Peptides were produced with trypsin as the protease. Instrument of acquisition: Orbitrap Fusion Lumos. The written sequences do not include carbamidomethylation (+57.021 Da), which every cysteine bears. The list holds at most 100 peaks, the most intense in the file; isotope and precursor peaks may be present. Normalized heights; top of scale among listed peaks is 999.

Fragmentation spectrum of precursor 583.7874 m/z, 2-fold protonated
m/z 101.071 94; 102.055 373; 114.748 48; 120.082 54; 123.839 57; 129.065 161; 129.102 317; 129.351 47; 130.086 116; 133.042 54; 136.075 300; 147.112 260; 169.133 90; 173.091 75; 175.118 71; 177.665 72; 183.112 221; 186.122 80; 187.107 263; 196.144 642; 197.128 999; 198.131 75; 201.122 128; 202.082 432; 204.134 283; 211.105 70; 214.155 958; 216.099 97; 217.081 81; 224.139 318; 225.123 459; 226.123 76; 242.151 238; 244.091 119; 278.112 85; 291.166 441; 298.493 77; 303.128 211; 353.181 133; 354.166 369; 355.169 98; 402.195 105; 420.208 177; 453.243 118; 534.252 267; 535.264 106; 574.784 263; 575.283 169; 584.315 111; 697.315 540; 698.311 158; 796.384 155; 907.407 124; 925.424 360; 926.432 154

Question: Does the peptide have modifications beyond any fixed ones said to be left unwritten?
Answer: No, nothing to report.

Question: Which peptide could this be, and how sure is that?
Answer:
1. QIEVYNESGK (confidence 0.99)

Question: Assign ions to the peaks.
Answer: 101.071 a1, 102.055 Imm-E, 129.102 y1-H2O, 130.086 y1-NH3, 136.075 Imm-Y, 147.112 y1, 186.122 y2-H2O, 187.107 y2-NH3, 204.134 y2, 214.155 a2, 216.099 NE-CO internal, 217.081 ES internal, 224.139 b2-H2O, 225.123 b2-NH3, 242.151 b2, 244.091 NE internal, 278.112 YN internal, 291.166 y3, 353.181 b3-H2O, 354.166 b3-NH3, 355.169 b3-NH3 M+1, 402.195 y4-H2O, 420.208 y4, 534.252 y5, 574.784 precursor-H2O^2+, 575.283 precursor-H2O^2+ M+1, 697.315 y6, 796.384 y7, 907.407 y8-H2O, 925.424 y8, 926.432 y8 M+1